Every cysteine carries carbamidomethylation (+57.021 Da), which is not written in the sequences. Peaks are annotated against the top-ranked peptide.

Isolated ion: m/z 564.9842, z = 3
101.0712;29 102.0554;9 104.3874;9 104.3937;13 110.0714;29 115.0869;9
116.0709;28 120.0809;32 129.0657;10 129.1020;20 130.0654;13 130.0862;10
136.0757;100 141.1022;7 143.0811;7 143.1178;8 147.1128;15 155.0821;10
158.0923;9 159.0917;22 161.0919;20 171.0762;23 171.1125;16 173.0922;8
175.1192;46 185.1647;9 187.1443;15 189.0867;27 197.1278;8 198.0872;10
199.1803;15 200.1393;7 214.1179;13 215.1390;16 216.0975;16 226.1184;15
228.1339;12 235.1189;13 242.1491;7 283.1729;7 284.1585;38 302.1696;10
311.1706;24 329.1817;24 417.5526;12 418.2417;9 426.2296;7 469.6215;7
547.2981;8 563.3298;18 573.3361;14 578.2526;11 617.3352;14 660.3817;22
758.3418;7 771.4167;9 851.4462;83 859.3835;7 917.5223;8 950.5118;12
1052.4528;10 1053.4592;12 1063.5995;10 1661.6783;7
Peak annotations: 175.1192 = y1, 418.2417 = y4, 617.3352 = y6, 851.4462 = y8, 426.2296 = y8²⁺, 950.5118 = y9, 1063.5995 = y10, 189.0867 = b2, 302.1696 = b3, 158.0923 = y1-NH3, 171.0762 = b2-H2O, 284.1585 = b3-H2O, 161.0919 = a2, 311.1706 = int(LNT-H2O), 329.1817 = int(LNT), 101.0712 = imm(Q), 110.0714 = imm(H)
Likeliest peptide: STLLNTLVPHAQAATR
Estimated confidence: 0.99
Close rivals: none in contention
Elemental formula: C73H125N23O23
Theoretical neutral mass: 1691.9319 Da
Species: Bordetella bronchiseptica

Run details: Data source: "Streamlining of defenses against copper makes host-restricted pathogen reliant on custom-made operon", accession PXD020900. The biological material was derived from Bordetella bronchiseptica. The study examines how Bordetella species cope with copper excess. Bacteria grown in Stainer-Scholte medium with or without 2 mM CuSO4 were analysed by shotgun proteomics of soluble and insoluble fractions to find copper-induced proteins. Experimental condition: material: cells; medium: Stainer-Scholte medium. The protease used was trypsin. Acquired on Q Exactive.